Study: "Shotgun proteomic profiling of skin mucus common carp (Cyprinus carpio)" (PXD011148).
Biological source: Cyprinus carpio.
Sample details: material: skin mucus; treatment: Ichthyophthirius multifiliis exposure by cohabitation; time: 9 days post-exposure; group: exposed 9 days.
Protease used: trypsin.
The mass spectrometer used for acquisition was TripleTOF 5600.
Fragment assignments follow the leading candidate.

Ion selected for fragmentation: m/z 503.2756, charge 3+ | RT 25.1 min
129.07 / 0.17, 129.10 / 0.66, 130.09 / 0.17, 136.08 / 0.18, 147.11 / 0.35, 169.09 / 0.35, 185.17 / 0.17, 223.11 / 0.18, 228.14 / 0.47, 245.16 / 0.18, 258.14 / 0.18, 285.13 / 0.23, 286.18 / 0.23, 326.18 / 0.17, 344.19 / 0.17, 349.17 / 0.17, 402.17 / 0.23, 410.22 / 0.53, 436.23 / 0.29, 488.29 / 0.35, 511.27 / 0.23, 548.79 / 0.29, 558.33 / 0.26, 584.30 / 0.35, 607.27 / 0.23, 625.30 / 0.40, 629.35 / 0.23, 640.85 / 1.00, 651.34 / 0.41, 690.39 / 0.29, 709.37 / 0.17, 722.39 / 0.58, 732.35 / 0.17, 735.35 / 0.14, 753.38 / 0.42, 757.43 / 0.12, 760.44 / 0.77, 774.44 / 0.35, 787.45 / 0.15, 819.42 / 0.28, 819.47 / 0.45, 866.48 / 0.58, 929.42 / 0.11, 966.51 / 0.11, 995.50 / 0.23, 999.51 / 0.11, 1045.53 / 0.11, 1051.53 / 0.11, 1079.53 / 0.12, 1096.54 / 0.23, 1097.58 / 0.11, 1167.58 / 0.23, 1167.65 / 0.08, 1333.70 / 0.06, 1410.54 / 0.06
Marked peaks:
640.85,y11++
129.10,y1-H2O
866.48,y7
228.14,b3
753.38,y6
625.30,y5
584.30,y10++
147.11,y1
690.39,y12++
548.79,y9++
1096.54,y9
1167.58,y10
995.50,y8
136.08,immonium Y
129.07,b2
1079.53,y9-NH3
Interpretation: GAVLATELKNNSYK (confidence 99%)
Mods: none
Chemical formula: C66H110N18O22
Monoisotopic mass: 1506.8042 Da
Precursor mass error: +0.5 ppm
Matched intensity: 40%
Bonds covered: 9 of 13
Precursor neutral mass: 1506.805 Da
Residues the ladder does not order: G1-A2, N10-Y13